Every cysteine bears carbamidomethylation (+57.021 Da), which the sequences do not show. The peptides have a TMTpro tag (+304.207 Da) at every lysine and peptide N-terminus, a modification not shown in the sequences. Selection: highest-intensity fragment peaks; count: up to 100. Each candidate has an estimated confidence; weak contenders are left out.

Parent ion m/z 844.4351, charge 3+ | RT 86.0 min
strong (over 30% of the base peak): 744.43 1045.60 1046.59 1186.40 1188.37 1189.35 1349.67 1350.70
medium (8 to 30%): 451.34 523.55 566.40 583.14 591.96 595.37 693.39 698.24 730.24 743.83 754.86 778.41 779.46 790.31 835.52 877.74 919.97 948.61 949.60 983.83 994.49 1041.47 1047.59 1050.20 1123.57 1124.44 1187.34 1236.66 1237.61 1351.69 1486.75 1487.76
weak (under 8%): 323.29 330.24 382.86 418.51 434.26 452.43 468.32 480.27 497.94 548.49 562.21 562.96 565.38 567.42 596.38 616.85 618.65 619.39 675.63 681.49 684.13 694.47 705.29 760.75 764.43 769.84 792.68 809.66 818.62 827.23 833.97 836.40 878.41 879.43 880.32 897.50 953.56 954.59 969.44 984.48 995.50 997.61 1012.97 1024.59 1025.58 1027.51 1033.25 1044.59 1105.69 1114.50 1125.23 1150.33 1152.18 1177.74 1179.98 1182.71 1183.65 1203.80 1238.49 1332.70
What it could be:
- EMQADDELLHPLGPDDK (confident, 99%)
Modified residues: only the fixed ones | Formula: C97[13C]14H177N23[15N]4O37S | Precursor mass error: -1.4 ppm | Intensity explained: 49% | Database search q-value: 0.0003 | Observed mass: 2530.283 Da | Residues whose order the peaks leave open: E1-M2
Peak identities: 1045.60: y7, 1046.59: y7 M+1, 1349.67: b9, 523.55: y7++, 451.34: y1, 778.41: y4, 1236.66: b8, 566.40: y2, 743.83: b10++, 1041.47: b16++, 1237.61: b8 M+1, 877.74: b13++, 919.97: y14++, 948.61: y6, 1123.57: b7, 835.52: y5, 1124.44: b7 M+1, 994.49: b6, 1486.75: b10, 983.83: b15++ or y15++, 591.96: y8++, 949.60: y6 M+1, 693.39: b3, 879.43: b5, 995.50: b6 M+1, 764.43: b4, 565.38: b2, 681.49: y3, 567.42: y2 M+1, 1332.70: b9-NH3, 452.43: y1 M+1, 1182.71: y8, 836.40: y5 M+1, 1183.65: y8 M+1

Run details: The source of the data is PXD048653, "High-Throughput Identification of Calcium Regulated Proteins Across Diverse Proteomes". The origin of the sample is Homo sapiens. HEK293T lysate mixed with EGTA, CaCl2, MgCl2 or both, heated 42-62 °C, soluble fraction collected; reduced, alkylated, SP3 cleanup, LysC/trypsin digestion, TMTpro labelling, fractionation; Orbitrap Eclipse LC-MS/MS. The proteins were cleaved with trypsin. The mass spectrometer used was Orbitrap Eclipse, with CID as the fragmentation method. Fragments were measured at unit resolution, so match them within 0.5 m/z.